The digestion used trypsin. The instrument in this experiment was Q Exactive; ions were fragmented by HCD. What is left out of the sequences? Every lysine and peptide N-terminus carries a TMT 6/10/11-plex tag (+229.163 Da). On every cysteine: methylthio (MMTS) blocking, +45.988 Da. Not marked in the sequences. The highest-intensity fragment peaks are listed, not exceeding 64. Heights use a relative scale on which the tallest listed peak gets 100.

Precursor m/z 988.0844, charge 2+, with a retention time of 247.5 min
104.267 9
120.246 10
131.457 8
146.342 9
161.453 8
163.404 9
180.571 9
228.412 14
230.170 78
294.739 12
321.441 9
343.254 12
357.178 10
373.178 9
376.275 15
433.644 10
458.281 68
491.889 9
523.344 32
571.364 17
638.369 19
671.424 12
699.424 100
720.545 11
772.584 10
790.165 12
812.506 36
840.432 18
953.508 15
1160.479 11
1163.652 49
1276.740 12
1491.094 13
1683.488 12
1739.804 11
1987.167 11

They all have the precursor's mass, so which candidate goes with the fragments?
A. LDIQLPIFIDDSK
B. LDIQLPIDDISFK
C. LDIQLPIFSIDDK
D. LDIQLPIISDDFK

Select D (LDIQLPIISDDFK). b and y ions with a match: 9 for A, 10 for B, 9 for C and 12 for D.

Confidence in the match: 99%
Peak annotations:
m/z 376.275: y_1
m/z 523.344: y_2
m/z 638.369: y_3
m/z 840.432: y_5
m/z 953.508: y_6
m/z 1163.652: y_8
m/z 1276.740: y_9
m/z 343.254: b_1
m/z 458.281: b_2
m/z 571.364: b_3
m/z 699.424: b_4
m/z 812.506: b_5
m/z 671.424: a_4
m/z 357.178: DIQ internal
m/z 230.170: cleaved tag